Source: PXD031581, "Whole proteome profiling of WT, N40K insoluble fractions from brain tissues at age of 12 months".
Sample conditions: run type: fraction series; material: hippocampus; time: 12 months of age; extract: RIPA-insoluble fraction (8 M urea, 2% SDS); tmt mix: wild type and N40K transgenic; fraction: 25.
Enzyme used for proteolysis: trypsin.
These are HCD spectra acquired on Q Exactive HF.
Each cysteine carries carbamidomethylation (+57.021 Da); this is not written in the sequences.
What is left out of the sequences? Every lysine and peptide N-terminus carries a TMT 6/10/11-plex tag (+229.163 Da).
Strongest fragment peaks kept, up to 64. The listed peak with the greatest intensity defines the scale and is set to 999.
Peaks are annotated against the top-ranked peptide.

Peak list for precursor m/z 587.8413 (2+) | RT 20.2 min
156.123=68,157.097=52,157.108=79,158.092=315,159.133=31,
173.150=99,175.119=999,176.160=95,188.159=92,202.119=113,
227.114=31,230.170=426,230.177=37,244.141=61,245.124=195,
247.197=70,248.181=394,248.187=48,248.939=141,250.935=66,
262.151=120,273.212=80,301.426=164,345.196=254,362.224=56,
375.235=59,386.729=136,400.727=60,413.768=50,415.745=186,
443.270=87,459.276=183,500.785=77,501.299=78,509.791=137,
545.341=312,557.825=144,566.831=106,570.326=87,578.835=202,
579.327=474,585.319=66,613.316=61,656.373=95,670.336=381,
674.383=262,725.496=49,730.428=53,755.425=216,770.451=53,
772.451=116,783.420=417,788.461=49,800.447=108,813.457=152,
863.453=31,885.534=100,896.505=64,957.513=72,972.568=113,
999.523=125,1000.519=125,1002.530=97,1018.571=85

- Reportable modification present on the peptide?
  Negative.

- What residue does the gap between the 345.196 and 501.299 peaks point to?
  Gap: 156.103 | Match: arginine (R) | Residue mass: 156.101

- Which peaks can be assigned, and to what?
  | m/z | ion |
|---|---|
| 175.119 | y1+ |
| 579.327 | precursor-NH3++ |
| 230.170 | intact tag |
| 783.420 | b5-NH3+ |
| 670.336 | b4-NH3+ |
| 158.092 | y1-NH3+ |
| 545.341 | y5+ |
| 674.383 | y6+ |
| 345.196 | b1+ |
| 578.835 | precursor-H2O++ |
| 245.124 | y2-NH3+ |
| 415.745 | y7++ |
| 813.457 | y7-NH3+ |
| 262.151 | y2+ |
| 772.451 | a5+ |
| 800.447 | b5+ |
| 656.373 | y6-H2O+ |
| 157.108 | y1-H2O+ |
| 501.299 | b2+ |
| 500.785 | b7++ |
| 896.505 | b6-NH3+ |
| 244.141 | y2-H2O+ |
| 613.316 | b3-NH3+ |
| 400.727 | b5++ |
| 375.235 | y3+ |

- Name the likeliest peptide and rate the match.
  DREGLISR
Est. probability: 0.99